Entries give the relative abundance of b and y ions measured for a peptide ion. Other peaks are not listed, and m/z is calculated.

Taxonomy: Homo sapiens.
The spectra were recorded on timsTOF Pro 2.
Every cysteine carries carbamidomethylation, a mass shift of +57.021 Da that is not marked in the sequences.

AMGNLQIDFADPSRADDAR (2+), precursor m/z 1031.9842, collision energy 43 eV
246.156	81	y2
361.183	100	y3
547.247	43	y5
728.376	73	b7
887.433	64	y8
990.471	70	b9
1061.508	13	b10
1176.535	73	b11

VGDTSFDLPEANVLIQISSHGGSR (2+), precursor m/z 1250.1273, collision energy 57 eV
513.253	91	y5
687.317	89	y7
722.299	87	b7
800.401	100	y8
835.383	87	b8
928.460	79	y9
1041.544	79	y10
1132.516	53	b11
1253.696	19	y12
1367.739	43	y13
1664.871	92	y16

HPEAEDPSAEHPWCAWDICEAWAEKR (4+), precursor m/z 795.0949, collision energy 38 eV
235.119	54	b2
303.214	24	y2
345.190	22	y5++
380.709	50	y6++
388.664	34	b7++
432.257	34	y3
435.199	70	b4
503.294	71	y4
525.245	30	y8++
564.241	37	b5
581.787	53	y9++
600.749	19	b11++
639.301	53	y10++
679.268	44	b6
689.373	100	y5
742.315	76	b13++
760.410	62	y6
822.331	68	b14++
857.849	79	b15++
863.353	25	b8
889.453	24	y7
950.889	60	b16++
989.440	71	y15++
1008.402	76	b17++
1049.483	35	y8
1063.433	18	b10
1064.945	13	b18++
1158.010	9	y18++
1162.567	20	y9
1200.492	19	b11
1201.526	46	y19++
1209.481	46	b20++
1245.000	40	b21++
1250.052	45	y20++
1277.594	24	y10
1407.605	41	y23++
1463.674	17	y11

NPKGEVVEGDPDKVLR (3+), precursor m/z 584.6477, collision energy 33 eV
288.203	29	y2
340.198	16	b3
364.227	100	y6++
387.271	33	y3
397.219	6	b4
421.740	10	y7++
450.251	35	y8++
514.772	40	y9++
515.366	45	y4
526.262	6	b5
564.306	23	y10++
613.841	35	y11++
625.330	15	b6
630.393	49	y5
683.336	28	b13++
706.873	53	y13++
724.399	55	b7
727.446	56	y6
770.920	36	y14++
819.446	17	y15++
842.473	17	y7
853.441	28	b8
899.495	7	y8
910.463	15	b9
1028.537	39	y9
1127.605	27	y10
1226.674	32	y11

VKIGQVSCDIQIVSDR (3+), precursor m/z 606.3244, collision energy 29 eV
377.178	94	y3
476.246	96	y4
589.330	92	y5
625.403	31	b6
646.319	100	y11++
717.389	67	y6
987.493	36	b9
1100.577	18	b10
1228.635	14	b11

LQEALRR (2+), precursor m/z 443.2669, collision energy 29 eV
242.150	15	b2
331.220	29	y2
371.193	57	b3
442.230	26	b4
444.304	100	y3
515.341	58	y4
555.314	30	b5
644.384	65	y5
711.415	30	b6
772.442	72	y6

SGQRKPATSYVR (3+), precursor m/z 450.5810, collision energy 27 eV
274.187	8	y2
327.688	58	b6++
363.206	24	b7++
397.214	22	y7++
429.220	30	b4
437.251	46	y3
461.261	15	y8++
524.283	100	y4
539.312	33	y9++
557.315	26	b5
603.341	56	y10++
625.330	88	y5
631.852	28	y11++
696.367	42	y6
725.405	18	b7
793.420	83	y7
826.453	63	b8
921.515	19	y8

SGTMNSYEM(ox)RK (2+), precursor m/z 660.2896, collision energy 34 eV
579.292	100	y4
829.387	41	y6
943.430	41	y7
1074.471	31	y8
1173.466	50	b10
1175.518	15	y9

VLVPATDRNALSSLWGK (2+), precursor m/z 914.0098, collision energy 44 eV
390.214	71	y3
677.362	100	y6
790.446	61	y7
1037.574	84	b10
1131.627	41	y10
1150.658	41	b11
1437.806	89	b14
1515.791	54	y14

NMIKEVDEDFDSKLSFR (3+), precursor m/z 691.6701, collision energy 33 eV
246.091	39	b2
322.187	36	y2
325.703	18	y5++
359.175	43	b3
369.219	28	y6++
409.219	45	y3
426.732	40	y7++
487.270	55	b4
500.267	68	y8++
522.303	100	y4
557.780	59	y9++
616.312	11	b5
622.301	43	y10++
650.398	61	y5
679.815	23	y11++
712.306	19	b12++
729.349	28	y12++
737.430	23	y6
793.870	34	y13++
830.408	14	b7
852.457	24	y7
857.918	51	y14++
914.460	66	y15++
979.980	41	y16++
999.526	49	y8
1074.477	30	b9
1114.553	7	y9
1336.573	14	b11
1358.622	14	y11
1423.605	41	b12